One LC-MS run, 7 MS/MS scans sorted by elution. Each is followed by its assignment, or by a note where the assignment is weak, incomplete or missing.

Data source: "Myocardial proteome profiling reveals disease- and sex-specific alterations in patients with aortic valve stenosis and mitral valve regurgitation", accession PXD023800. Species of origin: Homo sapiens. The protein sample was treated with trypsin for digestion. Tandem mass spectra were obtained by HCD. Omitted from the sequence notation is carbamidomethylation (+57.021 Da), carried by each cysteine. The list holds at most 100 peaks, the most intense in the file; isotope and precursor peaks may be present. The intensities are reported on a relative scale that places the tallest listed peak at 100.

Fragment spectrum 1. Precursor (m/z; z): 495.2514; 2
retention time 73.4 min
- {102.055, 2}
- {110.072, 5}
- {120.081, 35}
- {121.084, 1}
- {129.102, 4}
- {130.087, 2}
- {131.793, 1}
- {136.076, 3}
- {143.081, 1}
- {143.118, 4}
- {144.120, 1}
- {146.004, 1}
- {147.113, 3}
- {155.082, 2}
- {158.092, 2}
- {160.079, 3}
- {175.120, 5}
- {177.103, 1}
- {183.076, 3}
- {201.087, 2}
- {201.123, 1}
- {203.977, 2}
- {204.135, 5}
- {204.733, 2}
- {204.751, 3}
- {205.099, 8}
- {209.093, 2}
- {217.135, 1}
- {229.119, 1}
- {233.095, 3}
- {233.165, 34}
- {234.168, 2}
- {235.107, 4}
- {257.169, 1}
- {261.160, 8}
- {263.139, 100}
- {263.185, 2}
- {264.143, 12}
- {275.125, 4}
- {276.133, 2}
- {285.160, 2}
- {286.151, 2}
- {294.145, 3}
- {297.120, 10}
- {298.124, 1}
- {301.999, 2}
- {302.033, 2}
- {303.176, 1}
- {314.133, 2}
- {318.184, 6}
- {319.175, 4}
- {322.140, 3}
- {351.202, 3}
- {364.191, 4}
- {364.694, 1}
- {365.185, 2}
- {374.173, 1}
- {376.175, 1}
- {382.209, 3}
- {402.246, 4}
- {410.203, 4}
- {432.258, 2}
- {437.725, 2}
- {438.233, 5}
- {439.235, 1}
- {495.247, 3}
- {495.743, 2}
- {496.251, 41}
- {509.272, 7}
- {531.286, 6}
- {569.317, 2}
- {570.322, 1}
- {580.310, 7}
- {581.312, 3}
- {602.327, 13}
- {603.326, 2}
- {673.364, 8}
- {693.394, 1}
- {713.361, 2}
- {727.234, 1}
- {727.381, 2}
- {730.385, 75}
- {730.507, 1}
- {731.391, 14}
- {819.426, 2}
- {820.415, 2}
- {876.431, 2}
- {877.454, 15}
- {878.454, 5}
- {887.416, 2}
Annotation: no assignments
Peptide call: no peptide assigned
Seems to contain ions of: LFGAAEVQR (2+, m/z 495.77): 175.120 y1, 261.160 b2, 303.176 y2, 318.184 b3, 402.246 y3, 531.286 y4, 602.327 y5, 673.364 y6, 730.385 y7, 877.454 y8

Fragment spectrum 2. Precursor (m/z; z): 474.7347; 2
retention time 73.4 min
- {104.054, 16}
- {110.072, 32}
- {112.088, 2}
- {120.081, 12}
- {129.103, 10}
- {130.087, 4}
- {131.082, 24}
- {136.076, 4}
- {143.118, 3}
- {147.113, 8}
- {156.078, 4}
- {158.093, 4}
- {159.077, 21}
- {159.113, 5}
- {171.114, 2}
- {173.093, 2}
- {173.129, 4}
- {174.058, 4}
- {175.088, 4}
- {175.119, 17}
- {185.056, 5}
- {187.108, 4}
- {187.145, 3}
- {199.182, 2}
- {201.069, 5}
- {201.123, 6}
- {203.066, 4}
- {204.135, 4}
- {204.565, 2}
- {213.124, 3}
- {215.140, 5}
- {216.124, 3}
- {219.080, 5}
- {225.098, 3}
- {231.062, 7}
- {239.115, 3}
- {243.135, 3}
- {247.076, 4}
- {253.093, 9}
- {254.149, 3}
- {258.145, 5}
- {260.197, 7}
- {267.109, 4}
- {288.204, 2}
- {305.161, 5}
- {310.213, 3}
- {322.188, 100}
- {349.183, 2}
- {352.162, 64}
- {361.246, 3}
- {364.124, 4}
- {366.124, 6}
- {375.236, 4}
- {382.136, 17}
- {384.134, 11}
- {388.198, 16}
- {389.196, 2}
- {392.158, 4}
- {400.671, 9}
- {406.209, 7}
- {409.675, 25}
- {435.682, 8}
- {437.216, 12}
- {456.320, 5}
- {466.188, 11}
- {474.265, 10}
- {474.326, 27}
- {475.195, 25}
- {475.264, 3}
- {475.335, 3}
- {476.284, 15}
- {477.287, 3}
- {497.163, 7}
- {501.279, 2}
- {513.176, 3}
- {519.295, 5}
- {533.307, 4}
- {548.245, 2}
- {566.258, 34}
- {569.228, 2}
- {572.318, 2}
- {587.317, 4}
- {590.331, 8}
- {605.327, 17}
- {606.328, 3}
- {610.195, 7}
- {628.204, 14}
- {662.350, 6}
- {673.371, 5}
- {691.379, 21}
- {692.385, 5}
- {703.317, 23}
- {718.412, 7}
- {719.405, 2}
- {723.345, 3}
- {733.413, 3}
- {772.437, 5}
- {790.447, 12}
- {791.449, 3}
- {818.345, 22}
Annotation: 175.119 y1, 288.204 y2, 375.236 y3, 605.327 y5, 718.412 y6, 231.062 b2, 158.093 y1-NH3, 587.317 y5-H2O, 203.066 a2, 112.088 imm(R-NH3), 606.328 y5 isotope
Peptide call: DDLETSLR
Confidence in the match: 0.80
Close rivals: none

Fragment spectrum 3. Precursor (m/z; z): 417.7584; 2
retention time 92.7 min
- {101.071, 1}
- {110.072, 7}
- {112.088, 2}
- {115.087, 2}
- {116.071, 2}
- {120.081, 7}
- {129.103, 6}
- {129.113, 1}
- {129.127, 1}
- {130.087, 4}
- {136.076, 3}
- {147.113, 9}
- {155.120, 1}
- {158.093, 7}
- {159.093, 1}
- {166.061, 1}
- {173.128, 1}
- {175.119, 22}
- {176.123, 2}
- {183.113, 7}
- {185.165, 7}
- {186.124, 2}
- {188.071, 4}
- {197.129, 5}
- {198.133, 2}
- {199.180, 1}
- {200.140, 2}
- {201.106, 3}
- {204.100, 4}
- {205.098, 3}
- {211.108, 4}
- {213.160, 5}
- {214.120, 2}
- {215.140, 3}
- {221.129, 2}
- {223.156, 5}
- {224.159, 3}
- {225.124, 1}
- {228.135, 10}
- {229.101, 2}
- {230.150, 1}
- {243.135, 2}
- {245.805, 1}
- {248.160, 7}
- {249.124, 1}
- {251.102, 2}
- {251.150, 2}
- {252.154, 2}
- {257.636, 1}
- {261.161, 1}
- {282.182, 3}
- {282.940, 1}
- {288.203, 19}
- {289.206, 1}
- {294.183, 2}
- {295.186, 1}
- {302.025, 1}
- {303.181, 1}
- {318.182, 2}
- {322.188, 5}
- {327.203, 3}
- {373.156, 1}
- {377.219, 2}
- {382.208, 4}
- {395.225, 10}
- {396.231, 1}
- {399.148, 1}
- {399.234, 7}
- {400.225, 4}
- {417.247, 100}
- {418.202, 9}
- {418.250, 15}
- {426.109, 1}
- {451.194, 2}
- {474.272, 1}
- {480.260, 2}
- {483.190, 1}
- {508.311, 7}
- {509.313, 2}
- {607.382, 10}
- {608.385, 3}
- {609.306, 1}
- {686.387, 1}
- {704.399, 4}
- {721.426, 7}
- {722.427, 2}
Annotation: 147.113 y1, 248.160 y2, 395.225 y3, 508.311 y4, 607.382 y5, 721.426 y6, 228.135 b2, 327.203 b3, 129.103 y1-H2O, 130.087 y1-NH3, 230.150 y2-H2O, 377.219 y3-H2O, 704.399 y6-NH3, 211.108 b2-NH3, 200.140 a2, 474.272 NVIF internal, 120.081 imm(F), 396.231 y3 isotope, 509.313 y4 isotope, 608.385 y5 isotope, 722.427 y6 isotope
Peptide call: LNVIFTK
Confidence in the match: 0.95
Close rivals: none
Backbone bonds with an ion: 6 of 6

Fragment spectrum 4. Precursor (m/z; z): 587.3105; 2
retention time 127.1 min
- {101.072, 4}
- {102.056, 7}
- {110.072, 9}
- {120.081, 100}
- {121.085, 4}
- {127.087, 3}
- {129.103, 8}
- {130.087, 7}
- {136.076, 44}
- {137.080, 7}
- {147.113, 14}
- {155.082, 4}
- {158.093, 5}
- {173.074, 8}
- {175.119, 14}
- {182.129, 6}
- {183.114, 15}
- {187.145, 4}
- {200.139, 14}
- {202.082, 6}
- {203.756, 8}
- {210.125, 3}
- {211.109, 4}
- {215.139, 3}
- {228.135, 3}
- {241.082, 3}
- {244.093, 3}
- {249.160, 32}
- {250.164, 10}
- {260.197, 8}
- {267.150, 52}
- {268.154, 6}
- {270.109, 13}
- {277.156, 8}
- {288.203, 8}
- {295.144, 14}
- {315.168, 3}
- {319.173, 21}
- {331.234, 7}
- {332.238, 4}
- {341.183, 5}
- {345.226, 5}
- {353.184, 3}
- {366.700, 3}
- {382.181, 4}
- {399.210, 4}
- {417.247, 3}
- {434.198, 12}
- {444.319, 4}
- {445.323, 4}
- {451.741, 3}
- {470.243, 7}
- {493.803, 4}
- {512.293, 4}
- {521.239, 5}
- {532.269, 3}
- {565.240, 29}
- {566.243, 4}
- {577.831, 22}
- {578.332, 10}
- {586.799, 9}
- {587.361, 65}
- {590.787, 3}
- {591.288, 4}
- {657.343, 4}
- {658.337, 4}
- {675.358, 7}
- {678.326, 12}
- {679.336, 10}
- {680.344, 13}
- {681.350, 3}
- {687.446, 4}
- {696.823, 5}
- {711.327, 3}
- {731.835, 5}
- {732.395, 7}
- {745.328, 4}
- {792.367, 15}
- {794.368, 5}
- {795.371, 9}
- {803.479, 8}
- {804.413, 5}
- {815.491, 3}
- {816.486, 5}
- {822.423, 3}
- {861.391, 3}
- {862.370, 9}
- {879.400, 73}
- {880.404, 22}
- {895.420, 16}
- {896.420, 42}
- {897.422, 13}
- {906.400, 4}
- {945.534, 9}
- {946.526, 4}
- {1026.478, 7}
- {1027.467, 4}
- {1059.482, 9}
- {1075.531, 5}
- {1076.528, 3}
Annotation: no assignments
Peptide call: no peptide assigned
Seems to contain ions of: LYTDFDEIR (2+, m/z 586.29): 175.119 y1, 277.156 b2, 288.203 y2, 417.247 y3, 532.269 y4, 679.336 y5, 794.368 y6, 895.420 y7

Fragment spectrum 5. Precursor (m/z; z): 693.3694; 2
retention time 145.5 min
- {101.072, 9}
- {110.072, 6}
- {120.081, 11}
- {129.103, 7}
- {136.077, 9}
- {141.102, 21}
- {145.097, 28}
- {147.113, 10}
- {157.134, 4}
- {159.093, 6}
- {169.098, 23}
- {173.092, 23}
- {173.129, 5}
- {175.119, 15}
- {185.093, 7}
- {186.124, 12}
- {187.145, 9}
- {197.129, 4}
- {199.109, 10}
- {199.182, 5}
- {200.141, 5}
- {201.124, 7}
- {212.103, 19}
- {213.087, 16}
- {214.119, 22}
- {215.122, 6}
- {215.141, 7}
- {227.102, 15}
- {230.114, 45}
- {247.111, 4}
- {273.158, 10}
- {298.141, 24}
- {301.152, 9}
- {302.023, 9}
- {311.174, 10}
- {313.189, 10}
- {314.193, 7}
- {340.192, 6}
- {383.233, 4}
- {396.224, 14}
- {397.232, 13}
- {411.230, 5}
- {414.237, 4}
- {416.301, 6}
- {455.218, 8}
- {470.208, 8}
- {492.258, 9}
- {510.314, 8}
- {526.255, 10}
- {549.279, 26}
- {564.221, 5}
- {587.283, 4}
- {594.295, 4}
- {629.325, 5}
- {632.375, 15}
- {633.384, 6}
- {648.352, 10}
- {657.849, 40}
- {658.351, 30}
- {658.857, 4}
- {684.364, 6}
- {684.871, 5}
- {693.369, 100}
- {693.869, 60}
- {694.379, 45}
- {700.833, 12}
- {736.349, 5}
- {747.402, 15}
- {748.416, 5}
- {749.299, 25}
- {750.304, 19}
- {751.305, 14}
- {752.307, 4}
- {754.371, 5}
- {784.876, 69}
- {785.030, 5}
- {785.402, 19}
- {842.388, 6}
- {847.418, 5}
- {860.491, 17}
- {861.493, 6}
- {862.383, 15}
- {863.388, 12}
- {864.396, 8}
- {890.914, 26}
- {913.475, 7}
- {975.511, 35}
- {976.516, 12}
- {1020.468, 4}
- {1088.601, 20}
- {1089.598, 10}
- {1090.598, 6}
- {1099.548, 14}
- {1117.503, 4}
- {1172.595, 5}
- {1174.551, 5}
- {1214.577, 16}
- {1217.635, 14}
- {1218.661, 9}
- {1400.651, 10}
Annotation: no assignments
Peptide call: none found
Seems to contain ions of: TAGAPDPAWDWQHVGPGYR (3+, m/z 694.33): 173.092 b2, 175.119 y1, 230.114 b3, 301.152 b4, 492.258 y4, 549.279 y5, 785.402 y7, 1099.548 y9, 1214.577 y10, 1400.651 y11

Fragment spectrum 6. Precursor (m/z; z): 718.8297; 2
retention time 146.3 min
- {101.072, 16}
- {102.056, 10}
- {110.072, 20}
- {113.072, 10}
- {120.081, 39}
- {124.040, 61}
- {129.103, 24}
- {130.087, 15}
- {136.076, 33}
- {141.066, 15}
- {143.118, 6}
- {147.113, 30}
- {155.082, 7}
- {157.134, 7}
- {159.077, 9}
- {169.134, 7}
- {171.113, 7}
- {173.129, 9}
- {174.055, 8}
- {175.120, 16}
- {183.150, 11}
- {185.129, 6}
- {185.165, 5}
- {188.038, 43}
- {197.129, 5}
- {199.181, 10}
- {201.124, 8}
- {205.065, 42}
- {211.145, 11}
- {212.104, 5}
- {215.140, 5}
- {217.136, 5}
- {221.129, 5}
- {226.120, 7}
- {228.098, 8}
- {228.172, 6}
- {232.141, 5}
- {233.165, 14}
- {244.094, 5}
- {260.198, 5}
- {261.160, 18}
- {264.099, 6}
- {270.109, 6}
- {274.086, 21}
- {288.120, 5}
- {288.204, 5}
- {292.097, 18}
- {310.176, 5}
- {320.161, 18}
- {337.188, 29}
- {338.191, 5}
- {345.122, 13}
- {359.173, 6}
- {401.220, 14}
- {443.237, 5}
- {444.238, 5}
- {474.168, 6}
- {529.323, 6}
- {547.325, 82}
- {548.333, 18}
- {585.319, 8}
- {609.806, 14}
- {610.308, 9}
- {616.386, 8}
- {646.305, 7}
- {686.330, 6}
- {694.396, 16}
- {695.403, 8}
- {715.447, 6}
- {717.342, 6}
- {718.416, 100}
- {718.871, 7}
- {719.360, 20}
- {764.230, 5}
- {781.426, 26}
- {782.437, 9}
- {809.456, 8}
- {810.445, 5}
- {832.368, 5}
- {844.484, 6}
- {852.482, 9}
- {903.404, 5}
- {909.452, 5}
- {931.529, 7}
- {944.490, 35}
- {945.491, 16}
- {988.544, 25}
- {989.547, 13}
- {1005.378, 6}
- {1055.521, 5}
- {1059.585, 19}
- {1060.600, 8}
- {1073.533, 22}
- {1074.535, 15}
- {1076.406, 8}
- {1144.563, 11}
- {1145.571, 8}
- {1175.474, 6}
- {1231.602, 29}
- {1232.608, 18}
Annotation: no assignments
Peptide call: unknown

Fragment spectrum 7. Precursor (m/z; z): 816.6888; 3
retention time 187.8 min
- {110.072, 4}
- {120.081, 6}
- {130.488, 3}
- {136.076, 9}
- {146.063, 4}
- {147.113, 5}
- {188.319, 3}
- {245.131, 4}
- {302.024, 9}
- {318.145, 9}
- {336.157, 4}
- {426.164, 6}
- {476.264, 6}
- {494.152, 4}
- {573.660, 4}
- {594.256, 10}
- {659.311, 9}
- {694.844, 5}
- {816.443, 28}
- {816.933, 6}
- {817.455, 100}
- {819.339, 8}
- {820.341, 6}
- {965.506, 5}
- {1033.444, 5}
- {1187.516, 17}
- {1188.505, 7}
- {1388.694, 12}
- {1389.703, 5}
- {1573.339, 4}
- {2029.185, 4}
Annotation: 659.311 y5, 819.339 y6, 1033.444 y8, 1187.516 y10, 594.256 y10(2+), 336.157 b3, 318.145 b3-H2O, 120.081 imm(F), 136.076 imm(Y), 820.341 y6 isotope
Peptide call: FSTMPFLYCNPGDVCYYASR
Confidence in the match: 0.90
Close rivals: none
Backbone bonds with an ion: 5 of 19